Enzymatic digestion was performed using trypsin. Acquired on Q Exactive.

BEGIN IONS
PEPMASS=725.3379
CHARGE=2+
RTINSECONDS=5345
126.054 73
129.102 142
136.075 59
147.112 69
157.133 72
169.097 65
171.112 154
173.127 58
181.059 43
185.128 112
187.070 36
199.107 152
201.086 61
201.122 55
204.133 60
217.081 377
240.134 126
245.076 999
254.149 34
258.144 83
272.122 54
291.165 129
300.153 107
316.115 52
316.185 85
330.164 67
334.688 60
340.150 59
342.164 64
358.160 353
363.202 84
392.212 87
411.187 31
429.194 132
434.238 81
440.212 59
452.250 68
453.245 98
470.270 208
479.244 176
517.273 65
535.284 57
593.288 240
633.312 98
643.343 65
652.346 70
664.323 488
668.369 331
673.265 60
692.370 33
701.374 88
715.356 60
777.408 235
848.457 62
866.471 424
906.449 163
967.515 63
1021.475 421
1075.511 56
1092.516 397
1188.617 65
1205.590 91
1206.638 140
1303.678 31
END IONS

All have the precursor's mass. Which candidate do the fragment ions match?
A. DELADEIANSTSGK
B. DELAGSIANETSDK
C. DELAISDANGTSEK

Candidate A, DELADEIANSTSGK.

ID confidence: secure
Interpreted peaks: y1-18 (129.10), y1 (147.11), int(LA-28) (157.13), int(LA) (185.13), int(AD) (187.07), y2 (204.13), a2 (217.08), b2 (245.08), y3 (291.17), int(LAD) (300.15), int(ADE) (316.12), a3 (330.16), b3-18 (340.15), b3 (358.16), y4 (392.21), b4-18 (411.19), b4 (429.19), y5 (479.24), y6 (593.29), y7 (664.32), b6 (673.27), y8 (777.41), y9 (906.45), y10 (1021.48), y11 (1092.52), y12 (1205.59)
Probable second peptide in the scan: GSLAEAVGSPPPAATPTPTPPTR (3+), giving b3 (258.14), y4 (470.27), y6 (668.37), y8 (866.47), y9 (967.52), y12 (1206.64)